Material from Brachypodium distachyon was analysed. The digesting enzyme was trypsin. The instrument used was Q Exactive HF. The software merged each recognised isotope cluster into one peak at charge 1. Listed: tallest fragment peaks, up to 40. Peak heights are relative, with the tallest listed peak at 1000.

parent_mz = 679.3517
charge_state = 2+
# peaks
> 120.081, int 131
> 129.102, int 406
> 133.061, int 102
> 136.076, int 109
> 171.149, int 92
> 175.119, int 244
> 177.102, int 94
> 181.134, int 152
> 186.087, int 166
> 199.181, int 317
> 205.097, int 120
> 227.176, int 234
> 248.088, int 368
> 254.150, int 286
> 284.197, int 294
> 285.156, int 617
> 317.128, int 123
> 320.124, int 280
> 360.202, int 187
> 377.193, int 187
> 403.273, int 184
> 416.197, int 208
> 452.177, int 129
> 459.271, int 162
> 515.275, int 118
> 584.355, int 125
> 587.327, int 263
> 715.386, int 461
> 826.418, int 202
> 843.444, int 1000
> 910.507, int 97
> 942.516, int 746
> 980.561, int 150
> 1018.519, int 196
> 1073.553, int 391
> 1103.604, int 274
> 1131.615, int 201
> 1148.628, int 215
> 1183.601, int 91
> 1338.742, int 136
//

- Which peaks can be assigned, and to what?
  175.12: y1 +R, 360.20: y3 +NA, 459.27: y4 +V, 587.33: y5 +Q, 715.39: y6 +Q, 843.44: y7 +Q, 942.52: y8 +V, 1073.55: y9 +M, 285.16: b3 +VGQ, 416.20: b4 +M, 1183.60: b11, 826.42: y7-NH3, 129.10: a2, 186.09: int. GQ, 317.13: int. GQM

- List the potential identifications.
  VGQMVQQQVNAR (confidence 99%)

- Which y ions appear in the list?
  y1, y3, y4, y5, y6, y7, y8 and y9.

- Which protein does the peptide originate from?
  aldehyde dehydrogenase (NAD(+)) (LOC100831288, A0A0Q3EVR2), residues 249 to 260.

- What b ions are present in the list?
  b3, b4 and b11.

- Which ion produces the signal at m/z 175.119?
  m/z 175.119 is identified as y1, representing the last residue (R), charge 1+.